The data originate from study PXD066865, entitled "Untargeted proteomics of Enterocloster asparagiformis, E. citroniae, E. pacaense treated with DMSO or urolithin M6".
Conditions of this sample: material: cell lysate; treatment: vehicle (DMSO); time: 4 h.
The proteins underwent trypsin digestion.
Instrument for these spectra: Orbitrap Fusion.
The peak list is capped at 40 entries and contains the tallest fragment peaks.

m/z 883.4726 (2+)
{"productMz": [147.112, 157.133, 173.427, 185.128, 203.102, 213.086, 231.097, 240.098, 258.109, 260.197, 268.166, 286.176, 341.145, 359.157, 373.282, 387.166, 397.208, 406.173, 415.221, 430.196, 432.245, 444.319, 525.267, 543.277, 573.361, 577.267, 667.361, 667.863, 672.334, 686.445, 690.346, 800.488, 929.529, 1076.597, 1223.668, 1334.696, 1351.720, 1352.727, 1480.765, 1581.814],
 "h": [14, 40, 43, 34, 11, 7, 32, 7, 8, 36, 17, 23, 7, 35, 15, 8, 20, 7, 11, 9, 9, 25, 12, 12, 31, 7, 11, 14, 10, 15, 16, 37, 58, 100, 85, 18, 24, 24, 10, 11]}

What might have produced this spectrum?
{"AITEQFFENIEAILK": "99%"}

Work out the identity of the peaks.
147.112 [y1] | 157.133 [a2] | 185.128 [b2] | 203.102 [internal TE-CO] | 213.086 [internal TE-H2O] | 231.097 [internal TE] | 240.098 [internal EQ-H2O] | 258.109 [internal EQ] | 260.197 [y2] | 268.166 [b3-H2O] | 286.176 [b3] | 341.145 [internal TEQ-H2O] | 359.157 [internal TEQ] | 373.282 [y3] | 397.208 [b4-H2O] | 415.221 [b4] | 444.319 [y4] | 525.267 [b5-H2O] | 543.277 [b5] | 573.361 [y5] | 667.361 [y11-H2O²⁺] | 667.863 [y11-H2O²⁺ 13C] | 672.334 [b6-H2O] | 686.445 [y6] | 690.346 [b6] | 800.488 [y7] | 929.529 [y8] | 1076.597 [y9] | 1223.668 [y10] | 1334.696 [y11-NH3] | 1351.720 [y11] | 1352.727 [y11 13C] | 1480.765 [y12] | 1581.814 [y13]

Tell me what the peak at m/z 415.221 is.
The signal at m/z 415.221 is annotated b4: the first 4 residues (AITE), charge 1+.

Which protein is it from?
FprA family A-type flavoprotein (WMQ36_29710, A0ABV1DFK8, Enterocloster hominis), residues 55 to 69.